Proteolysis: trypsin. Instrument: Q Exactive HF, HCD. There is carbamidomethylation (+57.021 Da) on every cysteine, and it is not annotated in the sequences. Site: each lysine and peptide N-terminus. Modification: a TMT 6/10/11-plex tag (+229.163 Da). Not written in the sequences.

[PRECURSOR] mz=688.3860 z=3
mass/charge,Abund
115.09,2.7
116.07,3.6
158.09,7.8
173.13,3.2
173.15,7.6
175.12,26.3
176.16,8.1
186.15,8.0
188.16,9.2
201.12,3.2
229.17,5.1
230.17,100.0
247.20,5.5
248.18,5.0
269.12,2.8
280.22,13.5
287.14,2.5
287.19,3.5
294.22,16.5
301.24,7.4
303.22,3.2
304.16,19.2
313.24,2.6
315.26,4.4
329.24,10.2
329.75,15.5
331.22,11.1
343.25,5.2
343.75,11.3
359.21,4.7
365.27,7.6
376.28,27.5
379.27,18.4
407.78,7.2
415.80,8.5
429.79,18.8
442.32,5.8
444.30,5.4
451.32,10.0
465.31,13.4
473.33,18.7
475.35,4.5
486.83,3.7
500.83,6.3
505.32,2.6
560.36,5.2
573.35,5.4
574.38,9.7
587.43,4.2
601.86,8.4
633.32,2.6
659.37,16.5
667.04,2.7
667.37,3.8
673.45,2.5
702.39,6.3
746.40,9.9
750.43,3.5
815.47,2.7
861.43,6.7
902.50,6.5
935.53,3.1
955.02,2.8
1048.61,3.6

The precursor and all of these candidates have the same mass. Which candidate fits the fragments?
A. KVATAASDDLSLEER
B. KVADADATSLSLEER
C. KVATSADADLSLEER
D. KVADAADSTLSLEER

The answer is KVATAASDDLSLEER, option A. Matches among the b and y ions: 14 for A, 9 for B, 12 for C and 9 for D.

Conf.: 0.99
Fragment assignments: tag ion (230.17), y1 (175.12), y2 (304.16), b4++ (429.79), b3++ (379.27), b9++ (659.37), b1++ (294.22), b5++ (465.31), b2++ (343.75), y6 (746.40), b8++ (601.86), y1-NH3 (158.09), y7 (861.43), b6++ (500.83), b1 (587.43), b11-H2O++ (750.43), y5 (633.32), y2-NH3 (287.14)